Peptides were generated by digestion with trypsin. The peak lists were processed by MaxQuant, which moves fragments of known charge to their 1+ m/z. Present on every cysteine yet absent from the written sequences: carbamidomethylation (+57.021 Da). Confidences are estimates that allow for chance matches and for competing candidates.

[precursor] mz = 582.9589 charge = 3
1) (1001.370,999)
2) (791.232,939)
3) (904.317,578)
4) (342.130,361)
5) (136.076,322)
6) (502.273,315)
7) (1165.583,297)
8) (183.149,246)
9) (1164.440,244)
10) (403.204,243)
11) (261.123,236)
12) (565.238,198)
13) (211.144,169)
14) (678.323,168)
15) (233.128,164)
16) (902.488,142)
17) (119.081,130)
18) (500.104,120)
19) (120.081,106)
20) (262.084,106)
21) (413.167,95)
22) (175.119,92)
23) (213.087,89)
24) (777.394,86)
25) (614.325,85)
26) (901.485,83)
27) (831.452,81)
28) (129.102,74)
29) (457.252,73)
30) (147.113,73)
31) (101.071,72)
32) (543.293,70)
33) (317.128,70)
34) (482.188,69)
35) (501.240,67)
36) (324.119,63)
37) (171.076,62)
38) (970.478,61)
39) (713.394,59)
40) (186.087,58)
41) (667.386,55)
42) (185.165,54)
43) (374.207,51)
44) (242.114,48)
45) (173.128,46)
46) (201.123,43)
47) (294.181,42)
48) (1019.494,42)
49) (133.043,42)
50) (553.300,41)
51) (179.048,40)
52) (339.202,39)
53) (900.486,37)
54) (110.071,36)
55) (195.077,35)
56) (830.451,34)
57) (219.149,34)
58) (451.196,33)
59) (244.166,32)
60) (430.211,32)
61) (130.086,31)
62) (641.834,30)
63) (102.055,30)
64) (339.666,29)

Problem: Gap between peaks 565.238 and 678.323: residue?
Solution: The residue matching the gap of 113.085 is leucine or isoleucine (L/I), residue mass 113.084.

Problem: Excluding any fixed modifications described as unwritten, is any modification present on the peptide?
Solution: Yes, the peptide is modified: oxidation on M15.

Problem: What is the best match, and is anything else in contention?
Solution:
* VGCILGQGGQVINEM[Oxidation]R [99%]

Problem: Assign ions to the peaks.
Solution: 175.12 [y1] | 451.20 [y3] | 565.24 [y4] | 678.32 [y5] | 339.67 [y5 2+] | 777.39 [y6] | 1019.49 [y9] | 317.13 [b3] | 430.21 [b4] | 543.29 [b5] | 970.48 [b10] | 614.33 [y5-CH4SO] | 713.39 [y6-CH4SO] | 501.24 [y9-H2O 2+] | 129.10 [a2] | 101.07 [imm(Q)] | 102.06 [imm(E)] | 133.04 [imm(C(cam))]

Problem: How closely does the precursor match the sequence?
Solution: Calc. m/z 582.9590, error -0.2 ppm.

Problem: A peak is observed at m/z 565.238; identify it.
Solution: Assignment for m/z 565.238: y4, i.e. the last 4 residues (NEMR), charge 1+.